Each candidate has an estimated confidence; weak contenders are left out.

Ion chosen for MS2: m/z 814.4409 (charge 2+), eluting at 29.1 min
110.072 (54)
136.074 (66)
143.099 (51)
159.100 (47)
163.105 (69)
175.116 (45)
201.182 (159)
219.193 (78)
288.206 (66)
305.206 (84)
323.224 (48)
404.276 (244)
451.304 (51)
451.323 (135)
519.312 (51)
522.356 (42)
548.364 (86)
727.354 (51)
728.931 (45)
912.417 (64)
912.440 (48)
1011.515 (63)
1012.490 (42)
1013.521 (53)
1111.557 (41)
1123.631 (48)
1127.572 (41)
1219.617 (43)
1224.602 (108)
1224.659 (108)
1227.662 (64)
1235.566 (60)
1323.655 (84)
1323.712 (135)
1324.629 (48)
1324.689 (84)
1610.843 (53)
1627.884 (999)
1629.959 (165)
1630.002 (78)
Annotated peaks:
* 175.116 = y1+
* 727.354 = y6+
* 912.440 = y8+
* 1011.515 = y9+
* 1224.602 = y11+
* 404.276 = b1+
* 1627.884 = p+
* 136.074 = imm(Y)
Proposed peptides:
1. (+304.21)-VNVVGQFYNAGR, probability 0.90
Modified residues: an iTRAQ 8-plex tag on the N-terminus | Error: -6.9 ppm | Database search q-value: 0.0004 | Order not shown by the fragments: N2-V3, G5-Q6, F7-G11

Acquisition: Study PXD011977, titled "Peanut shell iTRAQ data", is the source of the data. Organism(s): Arachis hypogaea. Conditions of this sample: run type: fraction series; material: shell; extract: high-pH reversed-phase peptide fraction; itraq channels: mixed treatment conditions. The peptides come from proteins digested with trypsin. The data come from TripleTOF 5600.